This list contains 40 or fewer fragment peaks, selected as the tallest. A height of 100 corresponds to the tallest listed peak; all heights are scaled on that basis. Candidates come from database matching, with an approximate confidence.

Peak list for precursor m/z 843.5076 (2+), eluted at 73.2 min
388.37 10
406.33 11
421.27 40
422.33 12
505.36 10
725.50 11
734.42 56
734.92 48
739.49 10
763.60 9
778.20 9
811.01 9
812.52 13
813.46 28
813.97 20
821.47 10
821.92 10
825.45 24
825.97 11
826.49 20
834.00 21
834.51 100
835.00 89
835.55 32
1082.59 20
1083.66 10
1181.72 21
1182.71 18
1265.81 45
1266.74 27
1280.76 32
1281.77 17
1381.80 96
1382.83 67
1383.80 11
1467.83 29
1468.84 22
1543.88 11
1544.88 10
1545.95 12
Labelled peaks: 421.27: y3 +VFR; 1082.59: y6 +NK(itraq8)D; 1181.72: y7 +V; 1280.76: y8 +V; 406.33: b1 +(itraq8)-T; 505.36: b2 +V; 1265.81: b6; 834.51: precursor-H2O^2; 422.33: y3+i; 1083.66: y6+i; 1182.71: y7+i; 1266.74: b6+i; 1281.77: y8+i
Sequences that fit:
1) (itraq8)-TVVNK(itraq8)DVFR (0.98)
Modifications: an iTRAQ 8-plex tag on the N-terminus and an iTRAQ 8-plex tag on K5; Formula: C62[13C]14H128N20[15N]2O20; Theoretical neutral mass: 1685.0086 Da; Share of listed intensity explained: 34%; Neutral mass: 1685.001 Da

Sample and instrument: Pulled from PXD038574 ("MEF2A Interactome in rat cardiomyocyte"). The origin of the sample is Rattus norvegicus. Affinity purification of Flag-tagged MEF2A from primary neonatal rat cardiomyocytes was used to define the MEF2A interactome. The sample: strain: Sprague Dawley; material: primary neonatal cardiomyocytes; treatment: anti-Flag immunoprecipitation; medium: DMEM/F12 with 10% fetal bovine serum; mixed conditions: 3 Flag-MEF2A transfected and 3 non-transfected control IPs. Protein cleavage by trypsin. MS instrument: Orbitrap Fusion | fragmentation: CID. MS2 resolution: low (0.5 m/z tolerance).